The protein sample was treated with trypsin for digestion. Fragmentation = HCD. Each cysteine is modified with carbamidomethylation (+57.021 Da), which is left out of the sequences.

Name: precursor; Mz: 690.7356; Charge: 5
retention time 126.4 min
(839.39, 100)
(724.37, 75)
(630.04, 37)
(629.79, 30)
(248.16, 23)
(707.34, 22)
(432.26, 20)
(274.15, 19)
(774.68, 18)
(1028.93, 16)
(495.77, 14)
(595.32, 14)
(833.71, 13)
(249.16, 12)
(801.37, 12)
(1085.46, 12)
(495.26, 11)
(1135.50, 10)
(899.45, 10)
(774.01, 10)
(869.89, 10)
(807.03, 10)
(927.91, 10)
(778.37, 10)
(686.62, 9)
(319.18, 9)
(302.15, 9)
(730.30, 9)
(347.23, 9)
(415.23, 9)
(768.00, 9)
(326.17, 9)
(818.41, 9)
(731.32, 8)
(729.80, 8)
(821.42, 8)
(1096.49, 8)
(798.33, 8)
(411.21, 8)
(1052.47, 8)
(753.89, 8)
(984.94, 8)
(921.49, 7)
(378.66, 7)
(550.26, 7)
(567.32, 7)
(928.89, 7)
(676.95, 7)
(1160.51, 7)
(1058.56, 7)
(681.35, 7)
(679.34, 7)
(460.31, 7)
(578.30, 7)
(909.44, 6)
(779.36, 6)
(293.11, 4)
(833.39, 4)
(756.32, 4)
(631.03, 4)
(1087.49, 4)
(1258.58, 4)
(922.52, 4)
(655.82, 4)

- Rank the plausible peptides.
  - [Carbamyl]-KFLYEPLPVESHLDHCMHDHFNAEIVTK: secure, 99%

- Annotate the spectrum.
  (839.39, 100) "y21^3"
(724.37, 75) "b5"
(630.04, 37) "?"
(629.79, 30) "?"
(248.16, 23) "y2"
(707.34, 22) "b5-NH3"
(432.26, 20) "b3"
(274.15, 19) "?"
(774.68, 18) "?"
(1028.93, 16) "?"
(495.77, 14) "?"
(595.32, 14) "b4"
(833.71, 13) "?"
(249.16, 12) "?"
(801.37, 12) "y13^2"
(1085.46, 12) "?"
(495.26, 11) "b12^3"
(1135.50, 10) "?"
(899.45, 10) "?"
(774.01, 10) "y19^3"
(869.89, 10) "y14^2"
(807.03, 10) "y20^3"
(927.91, 10) "?"
(778.37, 10) "?"
(686.62, 9) "?"
(319.18, 9) "b2"
(302.15, 9) "b2-NH3"
(730.30, 9) "?"
(347.23, 9) "y3"
(415.23, 9) "b3-NH3"
(768.00, 9) "?"
(326.17, 9) "internal PVE"
(818.41, 9) "?"
(731.32, 8) "?"
(729.80, 8) "?"
(821.42, 8) "b6"
(1096.49, 8) "?"
(798.33, 8) "?"
(411.21, 8) "b6^2"
(1052.47, 8) "y17^2"
(753.89, 8) "?"
(984.94, 8) "?"
(921.49, 7) "y8"
(378.66, 7) "?"
(550.26, 7) "internal PVESH"
(567.32, 7) "a4"
(928.89, 7) "?"
(676.95, 7) "?"
(1160.51, 7) "y19^2"
(1058.56, 7) "y9"
(681.35, 7) "?"
(679.34, 7) "?"
(460.31, 7) "y4"
(578.30, 7) "b4-NH3"
(909.44, 6) "y23^3"
(779.36, 6) "?"
(293.11, 4) "internal YE"
(833.39, 4) "?"
(756.32, 4) "?"
(631.03, 4) "?"
(1087.49, 4) "y18-NH3^2"
(1258.58, 4) "y21^2"
(922.52, 4) "?"
(655.82, 4) "y11^2"

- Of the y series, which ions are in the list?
  y2, y3, y4, y8, y9, y11, y13, y14, y17, y19, y20, y21 and y23.

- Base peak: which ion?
  m/z 839.39: y21^3, the last 21 residues (PVESHLDHCMHDHFNAEIVTK), charge 3+.